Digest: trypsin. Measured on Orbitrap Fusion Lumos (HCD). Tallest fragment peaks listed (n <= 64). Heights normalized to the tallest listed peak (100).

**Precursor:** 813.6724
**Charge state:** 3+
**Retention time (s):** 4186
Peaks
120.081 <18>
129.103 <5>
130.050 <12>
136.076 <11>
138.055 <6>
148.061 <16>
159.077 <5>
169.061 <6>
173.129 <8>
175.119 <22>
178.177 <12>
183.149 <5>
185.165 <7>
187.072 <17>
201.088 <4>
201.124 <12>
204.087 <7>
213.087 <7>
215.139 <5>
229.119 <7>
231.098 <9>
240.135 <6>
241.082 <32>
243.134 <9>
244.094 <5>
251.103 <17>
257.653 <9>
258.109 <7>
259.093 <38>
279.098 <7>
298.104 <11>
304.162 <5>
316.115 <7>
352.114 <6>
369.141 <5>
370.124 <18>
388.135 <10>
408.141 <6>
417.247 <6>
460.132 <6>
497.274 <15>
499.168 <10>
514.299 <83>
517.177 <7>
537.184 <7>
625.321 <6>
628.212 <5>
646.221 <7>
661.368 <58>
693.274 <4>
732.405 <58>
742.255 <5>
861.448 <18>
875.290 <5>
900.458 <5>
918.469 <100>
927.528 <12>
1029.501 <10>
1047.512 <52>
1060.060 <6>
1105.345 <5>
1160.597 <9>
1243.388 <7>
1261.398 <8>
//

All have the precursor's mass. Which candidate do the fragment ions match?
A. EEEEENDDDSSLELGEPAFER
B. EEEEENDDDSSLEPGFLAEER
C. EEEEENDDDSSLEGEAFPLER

EEEEENDDDSSLEGEAFPLER, labeled C. A count of matched b and y ions gives 11 for A, 11 for B and 17 for C.

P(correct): 0.99
Peak labels: y(8) at 918.469, y(4) at 514.299, y(6) at 732.405, y(5) at 661.368, y(9) at 1047.512, b(2) at 259.093, b(2)-H2O at 241.082, y(1) at 175.119, y(7) at 861.448, b(3)-H2O at 370.124, imm F at 120.081, internal EG at 187.072, y(4)-NH3 at 497.274, internal SL at 201.124, internal EGE-H2O at 298.104, b(3) at 388.135, b(4)-H2O at 499.168, y(9)-H2O at 1029.501, internal LE at 243.134, y(4)++ at 257.653, y(10) at 1160.597, a(2) at 231.098, b(11)-H2O at 1261.398, internal SL-CO at 173.129, internal GEA at 258.109, b(4) at 517.177, internal EGE at 316.115, b(5) at 646.221, internal NDDD at 460.132, internal EG-H2O at 169.061, y(3) at 417.247, y(2) at 304.162, b(5)-H2O at 628.212, internal EG-CO at 159.077, internal LE-CO at 215.139, b(7) at 875.290, b(9) at 1105.345, y(8)-H2O at 900.458, b(6)-H2O at 742.255, internal EN at 244.094, internal EA at 201.088